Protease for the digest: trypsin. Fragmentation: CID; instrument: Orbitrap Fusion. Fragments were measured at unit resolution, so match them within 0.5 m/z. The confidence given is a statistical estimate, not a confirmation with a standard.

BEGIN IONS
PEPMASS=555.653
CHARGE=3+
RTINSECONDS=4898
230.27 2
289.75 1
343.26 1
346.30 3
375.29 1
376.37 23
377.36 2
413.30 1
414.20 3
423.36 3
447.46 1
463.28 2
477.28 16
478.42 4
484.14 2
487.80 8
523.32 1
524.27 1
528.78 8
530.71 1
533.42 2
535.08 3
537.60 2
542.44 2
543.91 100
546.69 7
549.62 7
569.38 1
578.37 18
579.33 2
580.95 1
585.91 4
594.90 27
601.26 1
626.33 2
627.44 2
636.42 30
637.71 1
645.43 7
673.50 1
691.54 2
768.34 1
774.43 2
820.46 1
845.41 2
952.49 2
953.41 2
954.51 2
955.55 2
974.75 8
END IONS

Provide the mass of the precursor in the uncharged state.
1663.937 Da [(m/z − 1.00728) × 3].

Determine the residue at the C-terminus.
Lysine [K].

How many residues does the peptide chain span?
Peptide length = 11 residues.

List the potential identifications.
* (tmt)-SIDQTAEITTK(tmt) [0.99]

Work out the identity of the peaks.
346.30 y4 2+; 376.37 y1; 377.36 y1 isotope; 414.20 b6-H2O 2+; 423.36 b6 2+; 477.28 y2; 478.42 y2 isotope; 487.80 b7 2+; 543.91 b8 2+; 578.37 y3; 579.33 y3 isotope; 585.91 b9-H2O 2+; 594.90 b9 2+; 636.42 b10-H2O 2+; 691.54 y4; 974.75 b7